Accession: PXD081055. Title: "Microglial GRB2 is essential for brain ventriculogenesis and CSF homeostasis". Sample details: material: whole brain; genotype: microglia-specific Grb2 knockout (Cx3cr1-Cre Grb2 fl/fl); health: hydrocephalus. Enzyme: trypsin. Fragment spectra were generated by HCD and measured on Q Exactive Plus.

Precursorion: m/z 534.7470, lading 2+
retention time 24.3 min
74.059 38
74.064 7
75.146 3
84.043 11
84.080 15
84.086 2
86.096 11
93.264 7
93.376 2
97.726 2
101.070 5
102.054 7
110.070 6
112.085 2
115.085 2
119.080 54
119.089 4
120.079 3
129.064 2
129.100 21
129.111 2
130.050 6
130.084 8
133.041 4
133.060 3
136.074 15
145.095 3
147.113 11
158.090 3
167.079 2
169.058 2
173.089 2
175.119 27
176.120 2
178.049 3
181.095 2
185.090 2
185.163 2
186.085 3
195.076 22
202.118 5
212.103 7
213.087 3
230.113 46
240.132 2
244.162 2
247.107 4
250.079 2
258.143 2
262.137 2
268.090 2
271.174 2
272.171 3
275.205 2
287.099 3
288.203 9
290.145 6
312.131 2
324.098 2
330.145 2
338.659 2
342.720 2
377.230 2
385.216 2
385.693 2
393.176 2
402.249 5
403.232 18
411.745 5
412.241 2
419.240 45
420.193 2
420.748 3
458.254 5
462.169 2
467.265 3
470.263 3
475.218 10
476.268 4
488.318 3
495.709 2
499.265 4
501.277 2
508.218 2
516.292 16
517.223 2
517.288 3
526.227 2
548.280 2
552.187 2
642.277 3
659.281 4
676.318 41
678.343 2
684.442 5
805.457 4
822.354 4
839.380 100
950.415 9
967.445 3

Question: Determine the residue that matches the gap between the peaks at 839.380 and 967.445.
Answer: Observed difference: 128.065. Matching residue: glutamine (Q). Residue mass: 128.059.

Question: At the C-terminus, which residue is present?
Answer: Arginine, R.

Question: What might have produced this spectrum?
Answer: TQYC(+57.02)NNIR
Reliability: confident, 99%

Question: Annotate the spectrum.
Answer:
m/z 74.059: a1
m/z 84.043: imm(Q-17)
m/z 86.096: imm(L/I)
m/z 101.070: imm(Q)
m/z 112.085: imm(R-17)
m/z 133.041: imm(C(cam))
m/z 136.074: imm(Y)
m/z 158.090: y1-17
m/z 175.119: y1
m/z 176.120: y1+i
m/z 202.118: a2
m/z 212.103: b2-18
m/z 213.087: b2-17
m/z 230.113: b2
m/z 271.174: y2-17
m/z 288.203: y2
m/z 324.098: internal YC(+57.02)
m/z 330.145: y5-17(2+)
m/z 338.659: y5(2+)
m/z 385.216: y3-17
m/z 393.176: b3
m/z 402.249: y3
m/z 420.193: y6(2+)
m/z 499.265: y4-17
m/z 516.292: y4
m/z 552.187: internal YC(+57.02)NN
m/z 676.318: y5
m/z 822.354: y6-17
m/z 839.380: y6
m/z 950.415: y7-17
m/z 967.445: y7

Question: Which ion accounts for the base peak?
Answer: m/z 839.380 corresponds to y6, i.e. the last 6 residues (YCNNIR), charge 1+.

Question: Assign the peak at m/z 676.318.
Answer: m/z 676.318 is labelled y5, which refers to the last 5 residues (CNNIR), charge 1+.